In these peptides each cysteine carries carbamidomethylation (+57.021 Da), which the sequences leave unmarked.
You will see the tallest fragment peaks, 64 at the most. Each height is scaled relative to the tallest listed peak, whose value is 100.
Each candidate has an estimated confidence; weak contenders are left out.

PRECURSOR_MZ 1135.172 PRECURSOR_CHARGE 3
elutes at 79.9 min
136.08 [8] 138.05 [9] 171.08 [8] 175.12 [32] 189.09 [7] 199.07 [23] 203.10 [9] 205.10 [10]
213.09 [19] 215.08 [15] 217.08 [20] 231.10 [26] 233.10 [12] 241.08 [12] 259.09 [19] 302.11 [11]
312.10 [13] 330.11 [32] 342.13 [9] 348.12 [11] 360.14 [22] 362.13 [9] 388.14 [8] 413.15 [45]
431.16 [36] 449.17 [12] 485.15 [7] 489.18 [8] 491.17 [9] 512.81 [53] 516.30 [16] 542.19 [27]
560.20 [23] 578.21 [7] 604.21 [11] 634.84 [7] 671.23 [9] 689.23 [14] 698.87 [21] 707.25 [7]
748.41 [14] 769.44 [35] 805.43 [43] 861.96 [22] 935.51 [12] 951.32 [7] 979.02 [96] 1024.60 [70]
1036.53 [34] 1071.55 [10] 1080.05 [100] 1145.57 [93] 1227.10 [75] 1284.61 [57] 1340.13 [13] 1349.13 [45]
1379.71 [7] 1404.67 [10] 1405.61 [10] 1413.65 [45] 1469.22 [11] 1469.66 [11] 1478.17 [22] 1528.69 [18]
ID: ESMTEEEDYMSDSFINVQEDVRPGVPMLR
ID confidence: high, 99%
Also possible: n/a
PTMs: none | Intensity explained: 86% | Cleavages seen: 21 of 28 | Precursor neutral mass: 3402.494 Da | Residues the ladder does not order: E1-S2, E19-D20, V21-R22, P23-V25, P26-L28
Identified fragments: 175.12 = y(1)+; 516.30 = y(4)+; 769.44 = y(7)+; 1024.60 = y(9)+; 512.81 = y(9)++; 634.84 = y(11)++; 698.87 = y(12)++; 748.41 = y(13)++; 805.43 = y(14)++; 861.96 = y(15)++; 935.51 = y(16)++; 979.02 = y(17)++; 1036.53 = y(18)++; 1080.05 = y(19)++; 1145.57 = y(20)++; 1227.10 = y(21)++; 1284.61 = y(22)++; 1349.13 = y(23)++; 1413.65 = y(24)++; 1478.17 = y(25)++; 1528.69 = y(26)++; 217.08 = b(2)+; 348.12 = b(3)+; 449.17 = b(4)+; 578.21 = b(5)+; 707.25 = b(6)+; 951.32 = b(8)+; 1379.71 = y(12)-NH3+; 1340.13 = y(23)-H2O++; 1469.66 = y(25)-NH3++; 199.07 = b(2)-H2O+; 330.11 = b(3)-H2O+; 431.16 = b(4)-H2O+; 560.20 = b(5)-H2O+; 189.09 = a(2)+; 203.10 = internal TE-CO; 205.10 = internal MT-CO; 213.09 = internal TE-H2O; 215.08 = internal MT-H2O; 231.10 = internal TE; 233.10 = internal MT; 241.08 = internal EE-H2O; 259.09 = internal EE; 342.13 = internal TEE-H2O; 360.14 = internal TEE; 388.14 = internal EEE; 489.18 = internal TEEE; 136.08 = immonium Y

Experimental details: Sample species: Mus musculus. Sample details: material: male germ cells; fraction: fraction 1. The sample was digested using trypsin. Mass spectrometer: Q Exactive HF. Fragmentation method: HCD.